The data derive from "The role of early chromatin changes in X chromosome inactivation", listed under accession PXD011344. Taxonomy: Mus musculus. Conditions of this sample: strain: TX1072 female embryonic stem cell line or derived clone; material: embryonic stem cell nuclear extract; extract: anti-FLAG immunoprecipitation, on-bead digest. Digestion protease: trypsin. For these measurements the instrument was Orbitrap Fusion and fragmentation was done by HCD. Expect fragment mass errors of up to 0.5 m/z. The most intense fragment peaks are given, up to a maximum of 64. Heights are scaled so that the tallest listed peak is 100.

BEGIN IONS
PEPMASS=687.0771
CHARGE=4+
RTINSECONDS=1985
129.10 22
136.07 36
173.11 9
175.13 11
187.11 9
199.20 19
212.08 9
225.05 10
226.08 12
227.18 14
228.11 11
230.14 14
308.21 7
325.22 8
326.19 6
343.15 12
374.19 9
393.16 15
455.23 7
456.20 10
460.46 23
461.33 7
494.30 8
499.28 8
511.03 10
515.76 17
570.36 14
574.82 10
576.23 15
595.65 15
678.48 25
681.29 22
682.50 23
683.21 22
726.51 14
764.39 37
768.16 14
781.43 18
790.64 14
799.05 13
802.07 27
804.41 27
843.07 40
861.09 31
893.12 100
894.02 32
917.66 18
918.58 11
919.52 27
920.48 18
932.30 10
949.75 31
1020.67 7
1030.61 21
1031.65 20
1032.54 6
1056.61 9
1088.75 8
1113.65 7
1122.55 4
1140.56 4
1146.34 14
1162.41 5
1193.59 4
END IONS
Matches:
* QTIINDYITSQQM[Oxidation]HHNAASAMAQR (prob. 98%)
Chemical formula: C113H181N37O39S2
Theoretical neutral mass: 2744.2759 Da
Matched intensity: 40%
Bonds covered: 13 of 23
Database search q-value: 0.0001
Species: Mus musculus
Interpreted peaks: 893.12 y16++, 764.39 y20+++, 136.07 imm Y, 949.75 y17++, 919.52 y9+, 460.46 y9++, 920.48 y9+ isotope, 576.23 y5+, 230.14 b2+, 768.16 b13-H2O++, 570.36 b5+, 799.05 y14++, 343.15 b3+, 175.13 y1+, 456.20 b4+, 212.08 b2-H2O+, 1056.61 y10+, 374.19 y3+, 1088.75 y19++, 325.22 b3-H2O+, 1193.59 y11+